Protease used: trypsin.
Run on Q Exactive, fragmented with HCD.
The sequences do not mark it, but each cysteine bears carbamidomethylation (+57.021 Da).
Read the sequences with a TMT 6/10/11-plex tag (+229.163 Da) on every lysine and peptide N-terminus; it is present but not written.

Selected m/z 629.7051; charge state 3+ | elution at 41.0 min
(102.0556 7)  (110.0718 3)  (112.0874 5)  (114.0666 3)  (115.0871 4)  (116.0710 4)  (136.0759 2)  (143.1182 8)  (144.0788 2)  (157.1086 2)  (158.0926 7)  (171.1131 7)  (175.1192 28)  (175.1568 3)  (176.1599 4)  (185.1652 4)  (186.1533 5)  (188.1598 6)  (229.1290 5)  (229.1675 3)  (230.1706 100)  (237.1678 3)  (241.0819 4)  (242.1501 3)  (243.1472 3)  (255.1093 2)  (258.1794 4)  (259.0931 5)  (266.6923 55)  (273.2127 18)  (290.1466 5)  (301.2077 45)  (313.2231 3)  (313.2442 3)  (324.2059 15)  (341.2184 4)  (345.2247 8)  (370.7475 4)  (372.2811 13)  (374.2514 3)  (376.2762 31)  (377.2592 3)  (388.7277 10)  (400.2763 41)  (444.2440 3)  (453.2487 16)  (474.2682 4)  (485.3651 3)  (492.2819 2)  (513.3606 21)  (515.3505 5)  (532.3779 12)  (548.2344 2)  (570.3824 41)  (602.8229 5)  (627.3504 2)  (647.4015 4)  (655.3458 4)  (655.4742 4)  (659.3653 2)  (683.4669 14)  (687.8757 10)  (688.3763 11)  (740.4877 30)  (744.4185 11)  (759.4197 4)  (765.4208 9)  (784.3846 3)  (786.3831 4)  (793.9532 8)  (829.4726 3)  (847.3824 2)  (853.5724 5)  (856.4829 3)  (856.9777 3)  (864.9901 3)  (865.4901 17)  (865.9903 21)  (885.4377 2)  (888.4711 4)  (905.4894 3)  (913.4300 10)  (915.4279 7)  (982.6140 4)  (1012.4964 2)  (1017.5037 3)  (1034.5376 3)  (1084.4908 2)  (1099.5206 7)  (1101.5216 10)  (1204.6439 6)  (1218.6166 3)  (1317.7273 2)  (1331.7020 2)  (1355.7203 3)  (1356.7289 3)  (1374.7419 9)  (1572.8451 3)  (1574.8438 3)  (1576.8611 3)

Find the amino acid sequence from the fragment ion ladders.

Neutral mass 1886.093 Da (precursor m/z 629.7051, 3+).

y series | from C-terminus | start H2O + H+ (19.018):
y1 376.2762: +357.2584 = K(+229.16)
y2 532.3779: +156.1017 = R
y3 647.4015: +115.0236 = D
y5 905.4894: +258.0879 = maybe E + E
y6 1034.5376: +129.0482 = E
y8 1204.6439: +170.1063 = a gap (could be A + V, or G + L/I, in either order)
y9 1317.7273: +113.0834 = L/I
y10 1374.7419: +57.0146 = G
Interval from the last y ion to the full peptide (MH+): 512.36 = an unresolved gap

b series (read from the N-terminus; start 1.007, a proton):
b1 301.2077: +300.2004 = A with the terminal +229.16
b2 400.2763: +99.0686 = V
b3 513.3606: +113.0843 = L/I
b4 570.3824: +57.0218 = G
b5 683.4669: +113.0845 = L/I
b6 740.4877: +57.0208 = G
b7 853.5724: +113.0847 = L/I
b8 982.6140: +129.0416 = E
b(n) 1355.7203: +373.1063 = an unresolved gap
The last b ion falls 513.37 short of MH+ minus water, which corresponds to a gap (could be K(+229.16) + R, in either order)

From these steps alone: AVLGLGLE(258.0879 Da)DRK. Leu and Ile weigh the same, so both are written L.

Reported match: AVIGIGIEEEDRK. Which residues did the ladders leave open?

258.0879: EE, 258.085 by calculation
The whole peptide comes to 1886.088 Da, against 1886.093 measured.

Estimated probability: 99%
Peak assignments:
230.1706  tag ion
266.6923  y2++
301.2077  b1
570.3824  b4
400.2763  b2
376.2762  y1
740.4877  b6
513.3606  b3
273.2127  a1
453.2487  y5++
324.2059  y3++
683.4669  b5
372.2811  a2
532.3779  y2
744.4185  y11++
688.3763  y10++ 13C
388.7277  y4++
687.8757  y10++
1374.7419  y10
143.1182  internal IG-CO
793.9532  y12++
102.0556  immonium E
171.1131  internal IG
1204.6439  y8
515.3505  y2-NH3
602.8229  y8++
853.5724  b7
259.0931  internal EE
112.0874  immonium R-NH3
258.1794  y2-NH3++
241.0819  internal EE-H2O
888.4711  y5-NH3
647.4015  y3
655.4742  a5
982.6140  b8
341.2184  internal IGIG
759.4197  y4-NH3
485.3651  a3
1017.5037  y6-NH3
1356.7289  y10-H2O
1355.7203  b11
444.2440  y5-H2O++
1034.5376  y6
905.4894  y5
659.3653  y9++
1317.7273  y9